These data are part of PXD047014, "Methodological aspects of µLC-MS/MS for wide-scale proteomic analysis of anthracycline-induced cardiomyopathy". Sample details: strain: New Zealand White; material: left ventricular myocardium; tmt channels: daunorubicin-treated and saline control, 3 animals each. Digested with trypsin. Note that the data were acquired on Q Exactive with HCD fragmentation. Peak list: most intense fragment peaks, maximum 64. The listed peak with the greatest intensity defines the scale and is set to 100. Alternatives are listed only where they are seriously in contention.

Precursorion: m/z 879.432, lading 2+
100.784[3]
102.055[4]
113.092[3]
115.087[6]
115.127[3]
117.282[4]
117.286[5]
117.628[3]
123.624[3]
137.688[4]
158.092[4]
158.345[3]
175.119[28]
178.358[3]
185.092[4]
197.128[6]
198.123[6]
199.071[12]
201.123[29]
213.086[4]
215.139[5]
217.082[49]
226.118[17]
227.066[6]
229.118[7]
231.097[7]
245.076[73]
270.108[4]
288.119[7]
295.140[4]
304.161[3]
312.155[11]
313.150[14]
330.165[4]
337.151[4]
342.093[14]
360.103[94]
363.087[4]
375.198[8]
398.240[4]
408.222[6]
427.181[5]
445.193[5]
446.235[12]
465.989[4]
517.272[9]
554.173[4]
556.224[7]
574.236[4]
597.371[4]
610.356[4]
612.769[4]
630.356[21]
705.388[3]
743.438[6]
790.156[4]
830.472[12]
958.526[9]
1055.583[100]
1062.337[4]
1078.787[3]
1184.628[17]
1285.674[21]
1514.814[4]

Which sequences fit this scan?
{"DEDITEPQSILAAAER": 0.99}

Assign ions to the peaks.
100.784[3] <?>
102.055[4] <immonium E>
113.092[3] <?>
115.087[6] <?>
115.127[3] <?>
117.282[4] <?>
117.286[5] <?>
117.628[3] <?>
123.624[3] <?>
137.688[4] <?>
158.092[4] <y1-NH3>
158.345[3] <?>
175.119[28] <y1>
178.358[3] <?>
185.092[4] <?>
197.128[6] <internal IT-H2O>
198.123[6] <internal PQ-CO>
199.071[12] <?>
201.123[29] <internal SI>
213.086[4] <internal TE-H2O>
215.139[5] <internal IT>
217.082[49] <a2>
226.118[17] <internal PQ>
227.066[6] <b2-H2O>
229.118[7] <internal DI>
231.097[7] <internal TE>
245.076[73] <b2>
270.108[4] <?>
288.119[7] <?>
295.140[4] <internal PQS-H2O>
304.161[3] <y2>
312.155[11] <internal DIT-H2O>
313.150[14] <internal PQS>
330.165[4] <internal DIT>
337.151[4] <?>
342.093[14] <b3-H2O>
360.103[94] <b3>
363.087[4] <?>
375.198[8] <y3>
398.240[4] <?>
408.222[6] <?>
427.181[5] <?>
445.193[5] <?>
446.235[12] <y4>
465.989[4] <?>
517.272[9] <y5>
554.173[4] <?>
556.224[7] <b5-H2O>
574.236[4] <b5>
597.371[4] <?>
610.356[4] <internal PQSILA>
612.769[4] <?>
630.356[21] <y6>
705.388[3] <?>
743.438[6] <y7>
790.156[4] <?>
830.472[12] <y8>
958.526[9] <y9>
1055.583[100] <y10>
1062.337[4] <?>
1078.787[3] <?>
1184.628[17] <y11>
1285.674[21] <y12>
1514.814[4] <?>

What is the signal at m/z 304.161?
Assignment for m/z 304.161: y2, i.e. the last 2 residues (ER), charge 1+.